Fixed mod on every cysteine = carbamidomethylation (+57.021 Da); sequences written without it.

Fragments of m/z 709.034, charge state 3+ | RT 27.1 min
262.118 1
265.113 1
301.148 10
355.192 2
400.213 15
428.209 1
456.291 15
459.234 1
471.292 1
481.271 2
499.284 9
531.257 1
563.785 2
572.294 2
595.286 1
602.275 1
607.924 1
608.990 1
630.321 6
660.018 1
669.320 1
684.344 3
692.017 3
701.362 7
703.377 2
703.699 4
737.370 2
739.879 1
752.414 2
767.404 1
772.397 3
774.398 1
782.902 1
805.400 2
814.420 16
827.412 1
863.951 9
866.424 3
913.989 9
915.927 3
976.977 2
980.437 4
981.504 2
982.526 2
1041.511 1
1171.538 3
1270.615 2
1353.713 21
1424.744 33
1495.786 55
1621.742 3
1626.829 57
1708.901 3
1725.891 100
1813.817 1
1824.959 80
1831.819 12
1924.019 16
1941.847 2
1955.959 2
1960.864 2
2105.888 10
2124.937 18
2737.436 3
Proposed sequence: SNVVVMAATNRPNSIDPALR
Reliability: 90%
Molecular formula: C89H153N29O29S | Monoisotopic mass: 2124.1110 Da | Intensity explained: 76% | Bonds covered: 9 of 19 | Source protein: Cell division control protein 48 (PDIGIT_LOCUS14113, A0A9W4XYZ5)
Ions assigned: b3 = 301.148; b4 = 400.213; y4 = 456.291; a5 = 471.292; b5-H2O = 481.271; b5 = 499.284; b11-NH3^2+ = 563.785; b11^2+ = 572.294; y17^3+ = 608.990; b6 = 630.321; b13-NH3^2+ = 669.320; b7-NH3 = 684.344; b7 = 701.362; y14-NH3^2+ = 739.879; b8 = 772.397; y15-NH3^2+ = 805.400; y9 = 982.526; y12 = 1353.713; y13 = 1424.744; y14 = 1495.786; y15 = 1626.829; y16 = 1725.891; y17 = 1824.959; y18 = 1924.019

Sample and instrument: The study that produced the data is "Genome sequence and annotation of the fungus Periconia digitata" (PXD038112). Taxonomy: Periconia digitata. Digestion protease: trypsin. What were the spectra measured on? timsTOF Pro.